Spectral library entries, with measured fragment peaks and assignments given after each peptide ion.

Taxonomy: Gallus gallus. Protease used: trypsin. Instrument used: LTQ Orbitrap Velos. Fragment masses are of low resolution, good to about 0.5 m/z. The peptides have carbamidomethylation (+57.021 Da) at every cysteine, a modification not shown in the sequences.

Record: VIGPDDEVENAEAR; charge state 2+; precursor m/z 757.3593
[
270.26 = 6 b3
376.07 = 7
385.25 = 5
446.32 = 10 y4
478.28 = 6
482.34 = 5 b5
540.89 = 5
560.35 = 13 y5
579.43 = 9 b6-H2O
580.75 = 5
594.07 = 5
595.44 = 6
613.91 = 10
622.90 = 28 y11^2+
629.19 = 6
642.55 = 31 y12-H2O^2+
650.37 = 11
651.33 = 100 y12^2+
652.09 = 58
660.66 = 7
666.32 = 13
670.45 = 8
679.49 = 6
685.26 = 14
687.18 = 8
689.35 = 34 y6
690.68 = 8
691.47 = 16
694.53 = 10
700.71 = 13
703.57 = 12
704.71 = 6
707.95 = 33 y13^2+
708.71 = 8
710.20 = 10
713.37 = 25
715.95 = 6
717.26 = 6
717.92 = 17
719.04 = 12
725.68 = 8
726.40 = 14 b7
727.15 = 20
728.04 = 5
730.26 = 12
731.25 = 14
788.56 = 20 y7
789.58 = 9 y7 M+1
797.77 = 8
809.65 = 5
897.59 = 9
910.63 = 6
911.75 = 6
917.85 = 12
918.46 = 9
932.83 = 8
958.57 = 8
1032.58 = 15 y9
1047.18 = 5
1121.89 = 5
1240.96 = 5
1244.94 = 5
1301.79 = 18 y12
1303.13 = 6
]
Confidence in the match: confident